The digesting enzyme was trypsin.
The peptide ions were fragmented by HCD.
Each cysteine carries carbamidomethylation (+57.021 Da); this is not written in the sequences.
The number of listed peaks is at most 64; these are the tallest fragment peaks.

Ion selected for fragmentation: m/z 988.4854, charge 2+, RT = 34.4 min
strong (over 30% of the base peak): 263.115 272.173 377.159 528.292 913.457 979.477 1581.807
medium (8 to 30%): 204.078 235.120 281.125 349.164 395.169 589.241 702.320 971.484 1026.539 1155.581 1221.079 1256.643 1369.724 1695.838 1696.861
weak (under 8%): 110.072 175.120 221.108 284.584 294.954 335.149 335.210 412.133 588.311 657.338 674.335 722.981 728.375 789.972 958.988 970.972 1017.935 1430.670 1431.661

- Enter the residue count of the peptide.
  17 amino acid residues.

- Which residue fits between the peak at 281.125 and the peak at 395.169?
  Gap of 114.044 observed, consistent with residue mass 114.043 for asparagine (N).

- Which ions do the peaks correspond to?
  y1 at 175.120, y4 at 528.292, y5 at 657.338, y6 at 728.375, y8 at 913.457, y9 at 1026.539, y10 at 1155.581, y11 at 1256.643, y12 at 1369.724, y14 at 1581.807, y15 at 1695.838, b2 at 281.125, b3 at 395.169, b2-H2O at 263.115, b3-H2O at 377.159, b5-H2O at 589.241, b6-H2O at 702.320, b13-H2O at 1430.670, b13-NH3 at 1431.661, parent-H2O++ at 979.477, int. HNP at 349.164, immonium H at 110.072

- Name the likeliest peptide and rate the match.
    (+42.01)-THNPDLTELGQAEPQQR [99%]

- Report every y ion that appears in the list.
  y1, y4, y5, y6, y8, y9, y10, y11, y12, y14 and y15.